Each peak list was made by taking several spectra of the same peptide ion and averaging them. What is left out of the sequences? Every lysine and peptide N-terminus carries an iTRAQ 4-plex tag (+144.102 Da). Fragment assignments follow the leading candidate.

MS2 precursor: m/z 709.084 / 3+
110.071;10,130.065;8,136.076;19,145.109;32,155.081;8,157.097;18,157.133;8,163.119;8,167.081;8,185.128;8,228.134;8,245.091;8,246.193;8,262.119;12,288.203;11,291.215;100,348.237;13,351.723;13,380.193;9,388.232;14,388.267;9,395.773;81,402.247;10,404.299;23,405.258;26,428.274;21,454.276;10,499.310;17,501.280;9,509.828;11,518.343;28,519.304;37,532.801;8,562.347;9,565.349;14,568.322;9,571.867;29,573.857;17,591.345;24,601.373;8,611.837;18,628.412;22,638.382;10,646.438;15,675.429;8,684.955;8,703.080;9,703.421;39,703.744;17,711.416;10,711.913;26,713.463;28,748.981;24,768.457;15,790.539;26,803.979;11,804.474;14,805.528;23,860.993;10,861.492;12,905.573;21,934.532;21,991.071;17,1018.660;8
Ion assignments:
m/z 145.11: intact tag
m/z 157.13: int(AI-CO)
m/z 185.13: int(AI)
m/z 228.13: int(LN)
m/z 262.12: int(FN)
m/z 291.22: y1+
m/z 388.23: y2-NH3+
m/z 395.77: y4++
m/z 405.26: b2+
m/z 509.83: y6++
m/z 518.34: y3+
m/z 519.30: b3+
m/z 565.35: y7-NH3++
m/z 573.86: y7++
m/z 638.38: y8++
m/z 675.43: a5+
m/z 703.08: prec-H2O+++
m/z 703.42: b5+
m/z 711.91: y9++
m/z 768.46: y10++
m/z 790.54: y4+
m/z 803.98: y11++
m/z 804.47: y11++ 13C
m/z 860.99: b12++
m/z 861.49: b12++ 13C
m/z 905.57: y5+
m/z 934.53: y13++
m/z 1018.66: y6+
Possible peptides: {"IFNAIFEQIDKLNK": "99%"}
Modified residues: only the fixed ones
Intensity explained: 55%

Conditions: The sample is from Plasmodium falciparum. For these spectra the fragmentation method was HCD.